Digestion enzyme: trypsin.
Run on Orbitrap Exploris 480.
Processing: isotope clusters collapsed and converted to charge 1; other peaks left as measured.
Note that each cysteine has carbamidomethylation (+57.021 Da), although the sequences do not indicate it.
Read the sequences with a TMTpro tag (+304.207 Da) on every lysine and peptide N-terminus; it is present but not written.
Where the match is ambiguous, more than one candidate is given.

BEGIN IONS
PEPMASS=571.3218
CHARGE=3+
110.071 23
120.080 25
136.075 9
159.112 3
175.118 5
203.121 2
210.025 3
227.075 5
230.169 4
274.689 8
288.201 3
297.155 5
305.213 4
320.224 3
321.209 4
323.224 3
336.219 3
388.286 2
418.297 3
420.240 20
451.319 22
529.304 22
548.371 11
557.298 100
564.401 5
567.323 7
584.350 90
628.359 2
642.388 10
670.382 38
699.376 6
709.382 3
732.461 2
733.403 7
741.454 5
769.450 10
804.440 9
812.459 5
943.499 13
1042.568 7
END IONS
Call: DHLVMLDPAQLR (0.99)
Chemical formula: C69[13C]7H127N19[15N]2O21S | Theoretical neutral mass: 1710.9412 Da | Precursor mass error: +1.4 ppm | Intensity explained: 73% | Bond coverage: 9 of 11 | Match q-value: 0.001 | Order not shown by the fragments: P8-Q10
Peak labels: {"175.118": "y1", "288.201": "y2", "584.350": "y5", "699.376": "y6", "812.459": "y7", "943.499": "y8", "1042.568": "y9", "420.240": "b1", "557.298": "b2", "670.382": "b3", "769.450": "b4", "567.323": "y5-17", "529.304": "a2", "642.388": "a3", "741.454": "a4", "297.155": "internal PAQ", "110.071": "Imm-H", "305.213": "intact tag"}